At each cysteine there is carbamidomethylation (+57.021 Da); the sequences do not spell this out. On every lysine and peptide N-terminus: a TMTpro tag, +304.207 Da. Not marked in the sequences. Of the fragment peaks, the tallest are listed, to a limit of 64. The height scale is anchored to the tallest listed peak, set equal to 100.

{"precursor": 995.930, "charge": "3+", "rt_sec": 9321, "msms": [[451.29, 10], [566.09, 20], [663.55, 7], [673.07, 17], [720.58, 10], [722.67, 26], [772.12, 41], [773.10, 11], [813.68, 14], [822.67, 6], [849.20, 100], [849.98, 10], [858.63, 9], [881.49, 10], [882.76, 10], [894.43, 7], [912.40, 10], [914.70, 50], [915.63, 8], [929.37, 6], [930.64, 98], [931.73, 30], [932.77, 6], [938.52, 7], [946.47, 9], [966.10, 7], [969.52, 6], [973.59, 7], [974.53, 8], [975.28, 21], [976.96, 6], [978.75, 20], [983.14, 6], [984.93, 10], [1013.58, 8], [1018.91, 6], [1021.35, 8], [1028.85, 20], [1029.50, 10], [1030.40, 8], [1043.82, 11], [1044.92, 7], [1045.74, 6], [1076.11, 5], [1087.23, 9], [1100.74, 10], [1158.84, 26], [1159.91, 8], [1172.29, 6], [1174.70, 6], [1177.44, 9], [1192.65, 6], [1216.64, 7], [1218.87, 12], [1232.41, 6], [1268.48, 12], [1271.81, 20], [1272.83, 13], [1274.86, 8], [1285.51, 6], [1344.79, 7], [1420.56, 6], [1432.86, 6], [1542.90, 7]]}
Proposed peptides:
- VGEAVQNTLGAVVTAIDIPLGLVK	90%
Elemental formula: C123[13C]14H235N29[15N]4O39 | Explained intensity: 62% | Bonds covered: 11 of 23 | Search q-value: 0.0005 | Observed mass: 2984.768 Da
Assignments: 451.29 [y1]; 663.55 [y3]; 673.07 [b11^2]; 720.58 [y4]; 722.67 [b12^2 or y11^2]; 772.12 [y12^2 or b13^2]; 813.68 [b14-H2O^2]; 822.67 [b14^2]; 849.20 [b15-H2O^2]; 914.70 [b16^2]; 930.64 [y6]; 931.73 [y6 M+1]; 974.53 [a7]; 1028.85 [b18^2]; 1043.82 [y7]; 1044.92 [y7 M+1]; 1158.84 [y8]; 1159.91 [y8 M+1]; 1216.64 [b9]; 1218.87 [b22^2]; 1268.48 [b23^2]; 1271.81 [y9]; 1272.83 [y9 M+1]; 1344.79 [b11]

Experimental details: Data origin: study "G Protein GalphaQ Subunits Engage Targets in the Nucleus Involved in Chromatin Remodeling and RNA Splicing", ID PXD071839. Species sampled: Homo sapiens. Proximity labeling screen to identify signaling partners of the G protein alpha subunit Galphaq in HEK293A cells using TurboID fused to wild-type or constitutively active (Q209L) Galphaq, with a plasma membrane-targeted TurboID-CaaX as a non-specific control, each in triplicate. Biotinylated proteins were captured by streptavidin and quantified by TMT10plex multiplexed LC-MS/MS. Sample details: strain: HEK293A; material: cells; extract: streptavidin pulldown of biotinylated proteins; multiplexed conditions: Galphaq(Q209L)-TurboID, Galphaq(wild type)-TurboID, TurboID-CaaX control. Digestion was done with trypsin. Measured on Orbitrap Fusion (CID). Fragment masses are of low resolution, good to about 0.5 m/z.